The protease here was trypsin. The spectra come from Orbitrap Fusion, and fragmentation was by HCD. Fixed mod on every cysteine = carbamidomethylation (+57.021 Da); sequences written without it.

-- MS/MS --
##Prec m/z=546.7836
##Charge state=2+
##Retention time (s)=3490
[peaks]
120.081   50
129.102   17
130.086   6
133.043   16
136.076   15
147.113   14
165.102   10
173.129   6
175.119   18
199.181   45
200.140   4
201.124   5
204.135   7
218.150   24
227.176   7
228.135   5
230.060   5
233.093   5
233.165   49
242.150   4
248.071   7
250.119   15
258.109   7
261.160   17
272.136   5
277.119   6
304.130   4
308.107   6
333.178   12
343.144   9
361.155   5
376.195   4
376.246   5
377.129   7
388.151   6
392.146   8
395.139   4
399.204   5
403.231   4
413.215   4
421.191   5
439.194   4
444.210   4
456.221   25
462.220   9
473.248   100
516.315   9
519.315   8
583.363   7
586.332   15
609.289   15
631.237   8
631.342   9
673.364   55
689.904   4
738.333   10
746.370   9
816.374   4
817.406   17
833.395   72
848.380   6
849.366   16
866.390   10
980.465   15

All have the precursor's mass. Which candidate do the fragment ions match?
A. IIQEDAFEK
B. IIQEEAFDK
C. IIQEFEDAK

C, namely IIQEFEDAK.

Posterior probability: 99%
Fragment matches:
  120.081 immonium F
  129.102 y1-H2O
  130.086 y1-NH3
  147.113 y1
  199.181 a2
  200.140 y2-H2O
  201.124 y2-NH3
  218.150 y2
  227.176 b2
  333.178 y3
  361.155 y6-NH3++
  392.146 internal FED
  444.210 y4-H2O
  462.220 y4
  609.289 y5
  631.342 b5
  738.333 y6
  848.380 y7-H2O
  849.366 y7-NH3
  866.390 y7
Likely interfering peptide: IFCSIPSNR (2+), giving y1 175.119, b2 261.160, y3 376.195, b3 421.191, y4 473.248, y5 586.332, y6 673.364, y7 833.395, y8 980.465